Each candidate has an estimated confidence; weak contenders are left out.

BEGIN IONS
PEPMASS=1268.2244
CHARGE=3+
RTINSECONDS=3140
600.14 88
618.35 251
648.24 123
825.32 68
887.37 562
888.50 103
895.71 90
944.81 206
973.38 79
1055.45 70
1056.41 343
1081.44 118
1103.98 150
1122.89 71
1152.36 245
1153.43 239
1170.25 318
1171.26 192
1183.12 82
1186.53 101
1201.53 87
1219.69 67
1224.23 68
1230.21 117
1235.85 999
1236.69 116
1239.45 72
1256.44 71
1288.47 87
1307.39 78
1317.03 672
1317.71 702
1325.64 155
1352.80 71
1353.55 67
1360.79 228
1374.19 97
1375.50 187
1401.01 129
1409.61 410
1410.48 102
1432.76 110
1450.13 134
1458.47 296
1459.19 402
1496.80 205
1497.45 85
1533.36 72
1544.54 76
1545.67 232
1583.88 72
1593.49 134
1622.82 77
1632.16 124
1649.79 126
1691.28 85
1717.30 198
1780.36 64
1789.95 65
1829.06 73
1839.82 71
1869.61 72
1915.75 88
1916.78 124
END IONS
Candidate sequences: {"ASVLGLGDGEEAAPPLRS[Phospho]DPEGGDS[Phospho]PLPAPGDPLTC[Carbamidomethyl]K": "highly likely, 90%"}
Calculated mass: 3801.6846 Da
Matched intensity: 56%
Bond coverage: 10 of 36
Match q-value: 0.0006
Protein match: Zinc finger protein 687 (Znf687, Q9D2D7)
Protein's organism: Mus musculus
Fragment assignments: {"600.14": "y5-H2O", "618.35": "y5", "887.37": "y8", "888.50": "y8 M+1", "895.71": "y18-H3PO4^2 or y17^2", "944.81": "y18^2", "1055.45": "y10", "1081.44": "b12-H2O", "1170.25": "b13", "1171.26": "b13 M+1", "1219.69": "y23-H3PO4^2", "1235.85": "parent-H3PO4^3", "1317.03": "y24^2", "1325.64": "b27-H3PO4^2", "1352.80": "y25^2", "1374.19": "b28-H3PO4^2", "1409.61": "b29-H3PO4^2", "1432.76": "y13", "1450.13": "b29-NH3^2 or b29-H2O^2", "1458.47": "b30-H3PO4^2 or b29^2", "1496.80": "y29-H3PO4^2", "1544.54": "b32-H3PO4^2", "1545.67": "y29^2", "1593.49": "b32^2", "1622.82": "y31-H2O^2", "1632.16": "y31^2", "1789.95": "y18-H3PO4", "1829.06": "b36^2", "1915.75": "b19", "1916.78": "b19 M+1"}

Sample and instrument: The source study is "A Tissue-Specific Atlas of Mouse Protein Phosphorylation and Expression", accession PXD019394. The sample was taken from Mus musculus. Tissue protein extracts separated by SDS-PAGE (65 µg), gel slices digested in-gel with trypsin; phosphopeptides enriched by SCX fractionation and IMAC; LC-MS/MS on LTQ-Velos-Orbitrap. Conditions of this sample: run type: fraction series; material: testis; extract: phosphopeptides, SCX-IMAC enrichment; fraction: 3. Proteins were cut into peptides with trypsin. Fragmented using CID. The fragment scans are low resolution (about ±0.5 m/z).